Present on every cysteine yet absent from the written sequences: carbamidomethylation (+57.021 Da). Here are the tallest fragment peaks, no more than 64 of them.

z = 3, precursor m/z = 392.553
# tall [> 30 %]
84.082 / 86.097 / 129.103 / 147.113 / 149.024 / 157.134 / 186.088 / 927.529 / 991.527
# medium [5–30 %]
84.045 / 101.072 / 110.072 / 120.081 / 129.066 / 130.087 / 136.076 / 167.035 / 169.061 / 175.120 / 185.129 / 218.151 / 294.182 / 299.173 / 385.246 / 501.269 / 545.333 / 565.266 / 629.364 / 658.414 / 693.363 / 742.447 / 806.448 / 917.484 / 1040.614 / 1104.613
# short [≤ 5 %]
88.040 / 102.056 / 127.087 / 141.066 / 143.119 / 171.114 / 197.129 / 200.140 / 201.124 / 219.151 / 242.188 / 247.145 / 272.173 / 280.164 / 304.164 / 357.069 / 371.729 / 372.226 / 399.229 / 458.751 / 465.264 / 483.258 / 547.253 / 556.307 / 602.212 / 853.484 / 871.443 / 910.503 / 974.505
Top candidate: ALGQIKEM[Oxidation]AAK
Match confidence: 99%
Elemental formula: C50H90N14O16S; Cleavages seen: 7 of 10; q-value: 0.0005; Observed mass: 1174.637 Da; Residues whose order the peaks leave open: G3-Q4, E7-A9
What each peak is: 84.045 -> immonium E-H2O | 84.082 -> immonium K-NH3 | 86.097 -> immonium L/I | 101.072 -> immonium Q | 102.056 -> immonium E | 129.103 -> y1-H2O | 130.087 -> y1-NH3 | 143.119 -> internal LG-CO | 147.113 -> y1 | 157.134 -> a2 | 171.114 -> internal LG | 185.129 -> b2 | 186.088 -> internal GQ | 200.140 -> y2-H2O | 201.124 -> y2-NH3 | 218.151 -> y2 | 242.188 -> internal IK | 299.173 -> internal LGQ | 372.226 -> y4-CH4SO | 458.751 -> y8-H2O++ | 501.269 -> y5-CH4SO | 547.253 -> y5-H2O | 565.266 -> y5 | 629.364 -> y6-CH4SO | 693.363 -> y6 | 742.447 -> y7-CH4SO | 806.448 -> y7 | 917.484 -> y8-NH3 | 927.529 -> y9-CH4SO | 974.505 -> y9-NH3 | 991.527 -> y9 | 1040.614 -> y10-CH4SO | 1104.613 -> y10

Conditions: Sample organism: Enterobacter cloacae. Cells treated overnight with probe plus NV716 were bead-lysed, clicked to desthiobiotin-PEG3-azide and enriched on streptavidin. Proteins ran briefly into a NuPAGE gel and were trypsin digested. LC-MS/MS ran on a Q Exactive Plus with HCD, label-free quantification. Sample conditions: strain: ATCC 23355; material: cell lysate; extract: streptavidin enrichment of click-labelled proteins. Protease: trypsin. Spectra were acquired on Q Exactive Plus. The peak lists were processed by MaxQuant, which moves fragments of known charge to their 1+ m/z.